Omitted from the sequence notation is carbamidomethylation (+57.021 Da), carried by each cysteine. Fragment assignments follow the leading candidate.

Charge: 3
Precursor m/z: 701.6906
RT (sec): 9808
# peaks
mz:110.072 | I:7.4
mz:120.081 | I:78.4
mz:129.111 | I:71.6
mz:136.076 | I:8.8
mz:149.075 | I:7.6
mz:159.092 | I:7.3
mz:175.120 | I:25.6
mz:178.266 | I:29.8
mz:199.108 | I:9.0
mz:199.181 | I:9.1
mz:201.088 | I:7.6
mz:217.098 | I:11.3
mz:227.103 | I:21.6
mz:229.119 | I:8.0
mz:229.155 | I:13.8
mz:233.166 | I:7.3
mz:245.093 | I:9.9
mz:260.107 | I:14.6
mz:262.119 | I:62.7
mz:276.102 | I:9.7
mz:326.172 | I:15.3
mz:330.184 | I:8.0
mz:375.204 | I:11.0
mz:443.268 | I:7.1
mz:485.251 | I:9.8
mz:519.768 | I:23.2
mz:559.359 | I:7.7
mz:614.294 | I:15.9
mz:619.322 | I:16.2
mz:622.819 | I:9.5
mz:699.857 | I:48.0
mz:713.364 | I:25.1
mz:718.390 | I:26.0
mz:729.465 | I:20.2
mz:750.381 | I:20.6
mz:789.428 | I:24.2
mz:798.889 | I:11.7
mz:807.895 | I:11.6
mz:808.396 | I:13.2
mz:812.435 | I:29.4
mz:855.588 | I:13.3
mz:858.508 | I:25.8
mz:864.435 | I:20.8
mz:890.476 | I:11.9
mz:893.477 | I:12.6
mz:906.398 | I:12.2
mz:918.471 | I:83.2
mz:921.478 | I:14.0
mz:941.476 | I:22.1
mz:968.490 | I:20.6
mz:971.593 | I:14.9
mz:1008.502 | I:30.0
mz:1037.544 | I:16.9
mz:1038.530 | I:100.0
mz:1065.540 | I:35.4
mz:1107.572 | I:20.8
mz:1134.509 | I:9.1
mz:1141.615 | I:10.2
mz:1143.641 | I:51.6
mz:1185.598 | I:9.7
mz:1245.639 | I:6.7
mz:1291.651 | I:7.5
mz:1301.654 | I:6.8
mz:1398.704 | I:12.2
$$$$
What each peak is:
175.120: y1
485.251: y3
614.294: y4
713.364: y5
812.435: y6
941.476: y7
1038.530: y8
519.768: y8²⁺
1185.598: y9
619.322: b5
718.390: b6
789.428: b7
918.471: b8
1065.540: b9
890.476: a8
1037.544: a9
199.108: int PE-CO
201.088: int AE
227.103: int PE
229.119: int EV
326.172: int PEV
120.081: F immonium
136.076: Y immonium
Putative peptide: RFSEVVAEFPEVVEFYR - 99%
Mods: none
Formula: C99H143N23O28
Precursor error: +1.3 ppm
Share of listed intensity explained: 46%
Protein: Probable transcriptional regulator protein, AsnC family (RHE_CH02438, Q2K7H1)
Order not shown by the fragments: R1-V5, F15-Y16
Probable second peptide in the scan: FNIIDTPGHVDFTIEVER (3+, m/z 701.36): b2 262.119, b3 375.204, y7 893.477, y8 1008.502, y9 1107.572, y11 1301.654, y12 1398.704

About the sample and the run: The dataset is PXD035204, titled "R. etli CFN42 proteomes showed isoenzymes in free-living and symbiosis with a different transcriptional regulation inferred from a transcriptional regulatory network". Source species: Rhizobium etli CFN 42. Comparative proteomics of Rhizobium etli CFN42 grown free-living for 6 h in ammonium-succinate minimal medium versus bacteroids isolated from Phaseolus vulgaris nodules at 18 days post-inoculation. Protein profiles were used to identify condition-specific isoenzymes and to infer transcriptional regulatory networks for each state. Conditions of this sample: strain: CFN42; material: free-living cells; setting: free-living culture; time: 6 h growth; medium: minimal medium with ammonium chloride and succinate. Proteins were proteolysed with trypsin. Instrument: LTQ; fragmentation: HCD.